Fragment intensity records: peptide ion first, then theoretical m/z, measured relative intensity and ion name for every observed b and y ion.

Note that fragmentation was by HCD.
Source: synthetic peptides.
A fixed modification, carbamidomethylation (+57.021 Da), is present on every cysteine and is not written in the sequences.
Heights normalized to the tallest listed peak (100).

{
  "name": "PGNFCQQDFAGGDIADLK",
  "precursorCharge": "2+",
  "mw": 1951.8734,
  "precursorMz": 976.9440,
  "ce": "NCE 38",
  "x": [147.113,155.081,260.197,269.124,375.224,416.193,446.261,559.345,576.224,674.372,704.282,731.393,788.415,832.341,859.452,947.368,1006.520,1094.436,1121.547,1165.473,1249.606,1394.543,1537.695],
  "rel_int": [53,36,81,100,31,34,33,26,20,8,17,10,30,14,19,32,16,7,8,3,2,14,1],
  "assignment": ["y1","b2","y2","b3","y3","b4","y4","y5","b5","y6","b6","y7","y8","b7","y9","b8","y10","b9","y11","b10","y12","b13","y14"]
}

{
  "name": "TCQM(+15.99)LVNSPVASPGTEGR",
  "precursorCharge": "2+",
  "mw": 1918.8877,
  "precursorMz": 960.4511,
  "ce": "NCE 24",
  "x": [232.140,262.086,361.183,390.144,537.180,616.305,650.264,703.337,749.332,774.374,829.912,863.375,950.407,970.495,1057.527,1146.528,1171.570,1217.565,1270.639,1304.597,1383.723,1530.758,1688.762],
  "rel_int": [12,7,6,8,21,100,25,52,44,31,15,12,30,80,41,10,86,12,39,22,15,8,5],
  "assignment": ["y2","b2","y3","b3","b4","y6","b5","y7","b6","y8","y16^2+","b7","b8","y10","y11","b10","y12","b11","y13","b12","y14","y15","b16"]
}

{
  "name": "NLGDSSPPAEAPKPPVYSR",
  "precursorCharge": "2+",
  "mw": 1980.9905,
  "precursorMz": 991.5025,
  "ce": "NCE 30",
  "x": [175.119,228.134,262.151,285.156,400.183,425.214,487.215,574.247,621.336,656.356,704.883,718.388,748.399,791.915,877.939,934.481,943.536,968.432,1014.573,1039.469,1143.616,1214.653,1311.706,1408.758,1495.790,1582.822],
  "rel_int": [3,7,2,1,3,4,2,3,4,7,100,43,8,13,10,3,29,3,18,5,6,4,15,28,4,1],
  "assignment": ["y1","b2","y2","b3","b4","y3","b5","b6","y5","y12^2+","y13^2+","y6","y14^2+","y15^2+","y17^2+","y18^2+","y8","b10","y9","b11","y10","y11","y12","y13","y14","y15"]
}

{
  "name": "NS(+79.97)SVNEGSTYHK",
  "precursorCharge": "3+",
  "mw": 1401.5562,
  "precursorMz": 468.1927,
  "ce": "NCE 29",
  "x": [147.113,274.645,282.049,284.172,318.161,346.672,411.193,447.235,468.149,468.215,517.749,548.283,561.265,582.192,635.315,692.336,821.379,935.422],
  "rel_int": [25,16,9,52,24,34,10,32,6,59,28,58,11,14,67,100,25,40],
  "assignment": ["y1","y4^2+","b2","y2","y5^2+","y6^2+","y7^2+","y3","b4","y8^2+","y9^2+","y4","y10^2+","b5","y5","y6","y7","y8"]
}

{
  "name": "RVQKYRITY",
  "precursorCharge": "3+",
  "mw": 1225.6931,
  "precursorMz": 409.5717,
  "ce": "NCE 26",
  "x": [182.081,192.621,256.177,256.669,283.129,338.200,358.192,384.235,416.251,422.240,472.793,512.330,523.317,552.314,715.377,843.472],
  "rel_int": [100,4,50,3,26,14,7,58,68,11,33,32,96,39,85,18],
  "assignment": ["y1","b3^2+","b2","b4^2+","y2","b5^2+","y5^2+","b3","b6^2+","y6^2+","b7^2+","b4","b8^2+","y4","y5","y6"]
}

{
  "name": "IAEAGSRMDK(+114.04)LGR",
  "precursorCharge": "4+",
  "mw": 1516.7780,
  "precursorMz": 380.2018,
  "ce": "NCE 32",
  "x": [175.119,185.128,232.140,314.171,345.224,359.526,495.269,538.785,567.296,587.362,602.814,643.830,667.336,685.363,702.389,833.430],
  "rel_int": [14,14,35,1,28,1,2,35,42,15,100,1,19,1,5,6],
  "assignment": ["y1","b2","y2","b3","y3","y8^3+","y7^2+","y8^2+","y9^2+","y4","y10^2+","b11^2+","y11^2+","b7","y5","y6"]
}

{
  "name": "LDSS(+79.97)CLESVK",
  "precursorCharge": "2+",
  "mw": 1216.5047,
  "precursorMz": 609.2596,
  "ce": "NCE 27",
  "x": [147.113,229.118,246.181,316.150,333.213,462.256,495.204,575.340,735.371,756.263,885.306,902.369,989.401,1104.428],
  "rel_int": [34,100,13,11,49,33,15,20,24,3,3,17,63,60],
  "assignment": ["y1","b2","y2","b3","y3","y4","y8^2+","y5","y6","b6","b7","y7","y8","y9"]
}

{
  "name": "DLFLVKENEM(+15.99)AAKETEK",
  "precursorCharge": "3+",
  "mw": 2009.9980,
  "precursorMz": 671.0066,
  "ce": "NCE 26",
  "x": [147.113,229.118,376.187,462.229,489.271,634.341,648.293,705.378,712.340,761.875,776.415,818.417,891.951],
  "rel_int": [14,57,64,14,21,7,21,14,64,93,14,100,100],
  "assignment": ["y1","b2","b3","y8^2+","b4","y5","y11^2+","y6","y12^2+","y13^2+","y7","y14^2+","y15^2+"]
}

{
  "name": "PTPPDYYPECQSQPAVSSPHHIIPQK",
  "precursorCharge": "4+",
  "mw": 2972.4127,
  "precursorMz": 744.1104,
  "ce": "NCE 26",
  "x": [147.113,199.108,372.224,470.933,485.308,508.240,572.317,598.392,621.851,638.660,657.370,671.304,705.896,714.025,735.451,768.379,769.926,813.442,830.378,834.367,877.471,925.778,957.486,969.563,1060.462,1070.534,1143.627,1220.493,1410.785],
  "rel_int": [9,11,66,23,6,6,6,3,9,6,3,31,100,40,3,6,3,14,11,74,6,3,14,6,9,6,9,6,6],
  "assignment": ["y1","b2","y3","y13^3+","y4","b5","y10^2+","y5","y11^2+","y17^3+","y12^2+","b6","y13^2+","y19^3+","y6","y20^3+","y14^2+","y15^2+","b22^3+","b7","y16^2+","y24^3+","y17^2+","y8","b9","y19^2+","y10","b10","y13"]
}

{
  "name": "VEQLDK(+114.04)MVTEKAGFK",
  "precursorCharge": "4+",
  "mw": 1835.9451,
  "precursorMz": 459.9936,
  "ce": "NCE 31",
  "x": [147.113,229.118,275.671,294.181,351.203,357.177,390.716,418.229,422.240,440.250,456.571,470.261,494.266,505.771,550.335,585.288,626.840,679.377,684.353,740.895,772.393,780.425,804.924,879.493,1010.534],
  "rel_int": [25,51,6,6,16,29,53,5,39,41,9,11,12,37,27,5,22,36,44,37,5,100,4,33,15],
  "assignment": ["y1","b2","y5^2+","y2","y3","b3","y7^2+","y10^3+","y4","y8^2+","y11^3+","b4","y12^3+","y9^2+","y5","b5","y10^2+","y6","y11^2+","y12^2+","b13^2+","y7","y13^2+","y8","y9"]
}